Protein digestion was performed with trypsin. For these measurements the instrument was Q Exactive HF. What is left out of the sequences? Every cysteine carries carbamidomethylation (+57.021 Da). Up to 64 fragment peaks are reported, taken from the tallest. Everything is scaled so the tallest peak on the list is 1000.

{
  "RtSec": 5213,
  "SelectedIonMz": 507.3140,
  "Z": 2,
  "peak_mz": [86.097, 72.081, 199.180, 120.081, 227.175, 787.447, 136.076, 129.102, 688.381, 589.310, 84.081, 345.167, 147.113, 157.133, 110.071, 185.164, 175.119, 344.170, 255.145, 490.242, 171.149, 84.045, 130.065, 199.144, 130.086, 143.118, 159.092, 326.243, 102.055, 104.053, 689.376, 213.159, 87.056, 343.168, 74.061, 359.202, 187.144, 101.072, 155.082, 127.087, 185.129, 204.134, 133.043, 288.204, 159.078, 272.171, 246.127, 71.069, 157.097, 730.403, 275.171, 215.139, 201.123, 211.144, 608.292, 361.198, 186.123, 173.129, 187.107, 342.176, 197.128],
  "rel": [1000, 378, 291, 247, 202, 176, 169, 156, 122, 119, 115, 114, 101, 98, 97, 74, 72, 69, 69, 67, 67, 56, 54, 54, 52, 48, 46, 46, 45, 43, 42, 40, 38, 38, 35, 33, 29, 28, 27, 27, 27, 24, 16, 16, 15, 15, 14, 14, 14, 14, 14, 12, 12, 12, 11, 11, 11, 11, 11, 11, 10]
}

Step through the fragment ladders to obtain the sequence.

With m/z 507.3140 and charge 2+, the precursor has a neutral mass of 1012.613 Da.

Reading from the C-terminal end, the y series starts at water plus a proton (19.018):
y1 175.119: +156.101 = R
y2 272.171: +97.052 = P
y3 359.202: +87.031 = S
y4 490.242: +131.040 = M
y5 589.310: +99.068 = V
y6 688.381: +99.071 = V
y7 787.447: +99.066 = V
Whole peptide (MH+) minus the last y ion: 226.17 = maybe L/I + L/I

b fragments, read from the N-terminus, starting with one proton (1.007):
b2 227.175: +226.168 = maybe L/I + L/I
b3 326.243: +99.068 = V

These singly charged ions give only part of the sequence: {226.168}VVVMSPR.

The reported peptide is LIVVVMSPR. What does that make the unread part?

226.168 = LI (calculated 226.168)
The peptide's calculated mass is 1012.610 Da.

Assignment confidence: 99%
Matched peaks: immonium L/I = 86.097; immonium V = 72.081; a2 = 199.180; b2 = 227.175; y7 = 787.447; y6 = 688.381; y5 = 589.310; int. IV-CO = 185.164; y1 = 175.119; y2-NH3 = 255.145; y4 = 490.242; int. VV-CO = 171.149; int. VV = 199.144; b3 = 326.243; immonium M = 104.053; int. IV = 213.159; y3 = 359.202; y2 = 272.171; y3-NH3 = 342.176